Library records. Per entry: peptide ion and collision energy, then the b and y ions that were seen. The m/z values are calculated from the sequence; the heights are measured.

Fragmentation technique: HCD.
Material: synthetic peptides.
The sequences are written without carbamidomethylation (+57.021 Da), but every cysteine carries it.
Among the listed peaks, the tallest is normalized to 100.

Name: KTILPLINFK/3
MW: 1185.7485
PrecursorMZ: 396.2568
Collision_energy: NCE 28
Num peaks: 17
147.113 10 y1
228.663 1 b4^2
230.150 6 b2
261.158 3 y4^2
277.189 3 b5^2
294.181 31 y2
343.234 41 b3
366.226 33 y6^2
408.224 50 y3
456.318 100 b4
521.308 92 y4
553.371 26 b5
634.392 43 y5
666.455 16 b6
731.445 39 y6
779.539 1 b7
844.529 1 y7

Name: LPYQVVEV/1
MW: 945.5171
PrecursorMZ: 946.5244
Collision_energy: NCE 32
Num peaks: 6
211.144 31 b2
374.207 22 b3
502.266 100 b4
601.334 58 b5
700.403 18 b6
829.445 12 b7

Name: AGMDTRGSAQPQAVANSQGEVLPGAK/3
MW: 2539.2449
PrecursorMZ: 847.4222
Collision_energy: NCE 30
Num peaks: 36
129.066 2 b2
147.113 4 y1
218.150 3 y2
275.171 6 y3
372.224 100 y4
449.753 2 y9^2
485.308 18 y5
488.219 3 b10^2
493.269 1 y10^2
536.746 8 b11^2
584.377 9 y6
585.809 1 y12^2
600.775 34 b12^2
636.294 64 b13^2
685.828 15 b14^2
713.419 4 y7
721.346 6 b15^2
770.441 29 y8
776.336 2 b8
778.368 2 b16^2
783.418 8 y16^2
821.884 3 b17^2
898.499 12 y9
975.431 46 b10
978.945 3 b20^2
985.531 20 y10
1028.479 3 b21^2
1072.484 3 b11
1099.574 30 y11
1170.611 32 y12
1200.543 7 b12
1269.680 7 y13
1271.580 14 b13
1340.717 4 y14
1370.648 12 b14
1441.685 6 b15

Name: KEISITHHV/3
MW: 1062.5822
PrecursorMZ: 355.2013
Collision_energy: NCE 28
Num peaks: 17
118.086 7 y1
196.606 4 y3^2
247.130 17 y4^2
255.145 100 y2
258.145 7 b2
303.672 2 y5^2
347.188 5 y6^2
371.229 13 b3
392.204 32 y3
403.730 2 y7^2
458.261 34 b4
473.759 1 b8^2
493.252 50 y4
571.345 8 b5
606.336 7 y5
693.368 21 y6
809.452 5 b7

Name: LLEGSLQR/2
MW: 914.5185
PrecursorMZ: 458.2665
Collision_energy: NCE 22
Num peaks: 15
175.119 2 y1
227.175 41 b2
252.150 1 y4^2
303.178 3 y2
345.182 3 y6^2
356.218 5 b3
401.725 7 y7^2
413.239 1 b4
416.262 2 y3
500.271 1 b5
503.294 4 y4
560.315 28 y5
689.358 100 y6
741.414 1 b7
802.442 11 y7

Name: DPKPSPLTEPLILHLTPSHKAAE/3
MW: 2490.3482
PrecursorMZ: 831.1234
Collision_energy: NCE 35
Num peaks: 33
148.060 20 y1
213.087 96 b2
219.098 9 y2
278.148 5 y5^2
341.182 74 b3
418.230 59 y4
438.235 5 b4
483.251 8 b9^2
525.267 9 b5
531.777 11 b10^2
545.786 17 y10^2
555.289 25 y5
588.319 6 b11^2
602.328 5 y11^2
622.320 21 b6
642.321 13 y6
735.404 22 b7
739.373 100 y7
763.938 23 y14^2
769.932 7 b14^2
836.451 11 b8
840.421 57 y8
878.983 24 y16^2
935.525 11 y17^2
953.505 36 y9
965.494 13 b9
984.052 36 y18^2
1027.568 12 y19^2
1076.094 37 y20^2
1090.564 40 y10
1203.648 28 y11
1316.732 7 y12
1526.869 21 y14

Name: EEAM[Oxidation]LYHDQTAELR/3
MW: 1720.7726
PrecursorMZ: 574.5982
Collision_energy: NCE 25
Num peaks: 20
175.119 3 y1
244.645 1 y4^2
259.092 10 b2
288.203 15 y2
295.169 2 y5^2
330.130 1 b3
417.246 9 y3
485.241 40 y8^2
488.283 19 y4
566.773 79 y9^2
589.330 16 y5
617.756 1 b10^2
623.315 100 y10^2
653.274 1 b11^2
696.832 46 y11^2
717.389 6 y6
732.351 73 y12^2
796.872 6 y13^2
832.416 12 y7
969.475 5 y8

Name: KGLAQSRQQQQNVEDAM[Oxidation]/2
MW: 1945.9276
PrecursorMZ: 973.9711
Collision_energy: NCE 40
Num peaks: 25
166.053 98 y1
186.124 31 b2
237.090 58 y2
299.208 20 b3
352.117 12 y3
370.245 25 b4
435.251 4 b8^2
481.160 5 y4
498.303 10 b5
499.281 12 b9^2
563.310 29 b10^2
580.228 2 y5
585.336 5 b6
627.339 38 b11^2
684.361 100 b12^2
733.895 27 b13^2
741.437 19 b7
798.416 13 b14^2
855.930 20 b15^2
869.495 18 b8
891.448 3 b16^2
997.554 31 b9
1125.612 27 b10
1253.671 14 b11
1367.714 10 b12

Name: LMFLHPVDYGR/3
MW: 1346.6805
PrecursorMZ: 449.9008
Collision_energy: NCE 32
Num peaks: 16
175.119 4 y1
232.140 1 y2
245.132 6 b2
353.680 10 y6^2
392.200 2 b3
395.204 30 y3
422.209 22 y7^2
478.751 1 y8^2
510.231 8 y4
552.285 6 y9^2
609.299 7 y5
617.805 6 y10^2
706.352 100 y6
843.411 11 y7
956.495 3 y8
1103.563 1 y9

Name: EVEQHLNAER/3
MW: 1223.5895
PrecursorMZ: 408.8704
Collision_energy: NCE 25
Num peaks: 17
175.119 11 y1
188.103 2 y3^2
229.118 4 b2
245.124 1 y4^2
301.666 1 y5^2
304.162 10 y2
370.196 68 y6^2
375.199 27 y3
425.706 78 b7^2
434.225 22 y7^2
461.225 1 b8^2
489.242 51 y4
498.746 100 y8^2
548.281 12 y9^2
602.326 34 y5
623.278 1 b5
739.385 17 y6